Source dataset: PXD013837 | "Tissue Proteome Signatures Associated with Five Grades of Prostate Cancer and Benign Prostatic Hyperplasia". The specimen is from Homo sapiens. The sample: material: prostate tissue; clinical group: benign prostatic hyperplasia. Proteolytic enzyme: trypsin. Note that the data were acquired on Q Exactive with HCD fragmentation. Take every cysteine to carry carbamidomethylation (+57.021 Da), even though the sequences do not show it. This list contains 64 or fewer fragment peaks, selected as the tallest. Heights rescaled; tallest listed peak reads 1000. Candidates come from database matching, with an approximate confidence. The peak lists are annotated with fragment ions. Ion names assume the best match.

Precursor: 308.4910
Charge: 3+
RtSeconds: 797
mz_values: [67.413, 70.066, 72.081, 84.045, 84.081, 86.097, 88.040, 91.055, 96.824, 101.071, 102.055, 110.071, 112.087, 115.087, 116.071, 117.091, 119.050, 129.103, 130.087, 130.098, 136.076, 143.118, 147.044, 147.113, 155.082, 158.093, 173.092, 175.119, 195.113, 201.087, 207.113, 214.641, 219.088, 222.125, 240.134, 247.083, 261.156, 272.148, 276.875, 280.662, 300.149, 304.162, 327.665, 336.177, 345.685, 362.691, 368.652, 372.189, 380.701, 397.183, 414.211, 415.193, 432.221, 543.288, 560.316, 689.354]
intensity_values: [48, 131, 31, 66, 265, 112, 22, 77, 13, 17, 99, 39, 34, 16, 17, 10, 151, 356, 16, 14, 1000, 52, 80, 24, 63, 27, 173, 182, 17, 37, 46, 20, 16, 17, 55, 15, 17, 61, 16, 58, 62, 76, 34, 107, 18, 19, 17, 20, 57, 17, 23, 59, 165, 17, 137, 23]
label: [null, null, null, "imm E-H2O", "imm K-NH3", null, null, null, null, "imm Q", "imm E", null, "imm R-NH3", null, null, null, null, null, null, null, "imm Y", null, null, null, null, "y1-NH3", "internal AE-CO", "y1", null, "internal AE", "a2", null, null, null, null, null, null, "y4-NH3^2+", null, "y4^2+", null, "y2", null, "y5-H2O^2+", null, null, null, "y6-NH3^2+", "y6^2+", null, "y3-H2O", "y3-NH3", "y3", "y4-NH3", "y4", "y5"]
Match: YAEKQER (confidence 99%)
Mods: none; Formula: C39H62N12O14; Calculated monoisotopic mass: 922.4508 Da; Cleavages seen: 6 of 6; Protein's organism: Homo sapiens; Precursor neutral mass: 922.451 Da; Order taken from the database: none